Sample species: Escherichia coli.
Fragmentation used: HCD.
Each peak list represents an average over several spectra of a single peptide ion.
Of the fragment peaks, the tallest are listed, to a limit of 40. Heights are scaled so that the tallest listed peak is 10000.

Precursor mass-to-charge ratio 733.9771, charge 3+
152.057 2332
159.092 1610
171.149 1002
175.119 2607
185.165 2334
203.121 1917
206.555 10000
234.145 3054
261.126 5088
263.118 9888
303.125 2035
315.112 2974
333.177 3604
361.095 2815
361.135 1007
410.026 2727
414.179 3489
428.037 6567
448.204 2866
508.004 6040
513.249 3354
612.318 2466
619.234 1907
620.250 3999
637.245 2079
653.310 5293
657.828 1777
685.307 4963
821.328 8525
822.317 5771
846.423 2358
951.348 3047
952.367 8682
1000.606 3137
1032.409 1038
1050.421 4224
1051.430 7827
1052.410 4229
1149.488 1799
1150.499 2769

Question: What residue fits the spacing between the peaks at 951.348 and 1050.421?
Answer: The two peaks differ by 99.073; this matches valine (V), residue mass 99.068.

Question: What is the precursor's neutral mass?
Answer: Taking the proton mass 1.00728 off the m/z and then multiplying by 3 gives 2198.909 Da.

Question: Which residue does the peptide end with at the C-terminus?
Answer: Lysine, i.e. K.

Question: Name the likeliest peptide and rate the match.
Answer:
1) SGTDEFPGC[+57.0215]VVVMSNGDDGEK (confident)

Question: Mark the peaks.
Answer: 315.112 PGC[+57.0215] internal | 333.177 y3 | 361.135 b4 | 414.179 PGC[+57.0215]V internal | 448.204 y4 | 513.249 PGC[+57.0215]VV internal | 612.318 PGC[+57.0215]VVV internal | 619.234 b6-H2O | 620.250 y6 | 637.245 b6 | 821.328 y8 | 951.348 b9 | 952.367 y9 | 1032.409 b10-H2O | 1050.421 b10 | 1051.430 y10 | 1149.488 b11 | 1150.499 y11

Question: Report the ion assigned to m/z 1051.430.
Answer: The m/z 1051.430 peak is y10, meaning the last 10 residues (VMSNGDDGEK), charge 1+.

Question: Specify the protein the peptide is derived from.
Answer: Cytoplasmic alpha-amylase (amyA, P26612), residues 425 to 445.

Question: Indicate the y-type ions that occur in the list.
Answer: y3, y4, y6, y8, y9, y10 and y11.

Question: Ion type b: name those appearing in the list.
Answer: b4, b6, b9, b10 and b11.